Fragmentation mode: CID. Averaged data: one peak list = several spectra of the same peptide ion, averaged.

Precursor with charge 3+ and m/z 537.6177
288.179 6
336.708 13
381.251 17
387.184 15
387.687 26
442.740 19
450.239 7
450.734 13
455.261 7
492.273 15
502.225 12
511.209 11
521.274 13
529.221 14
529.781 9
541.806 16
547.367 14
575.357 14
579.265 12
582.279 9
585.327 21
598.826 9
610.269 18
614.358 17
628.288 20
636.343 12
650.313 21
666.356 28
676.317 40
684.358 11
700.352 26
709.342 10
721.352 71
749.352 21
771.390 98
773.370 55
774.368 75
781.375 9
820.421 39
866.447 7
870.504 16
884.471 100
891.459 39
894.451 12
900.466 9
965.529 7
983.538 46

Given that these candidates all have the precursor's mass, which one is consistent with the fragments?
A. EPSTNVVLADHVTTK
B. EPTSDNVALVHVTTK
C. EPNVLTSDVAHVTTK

A
Number of matched b and y ions: 12 for A, 3 for B and 3 for C.

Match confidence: almost certain, 99%
Fragment assignments: 884.47: y8, 771.39: y7, 983.54: y9, 700.35: y6, 585.33: y5, 628.29: b6, 442.74: y8(2+), 610.27: b6-H2O, 541.81: y10(2+), 492.27: y9(2+), 529.22: b5, 894.45: b9-NH3, 511.21: b5-H2O, 684.36: y13-NH3(2+), 709.34: b7-H2O, 582.28: b11(2+), 598.83: y11(2+), 965.53: y9-H2O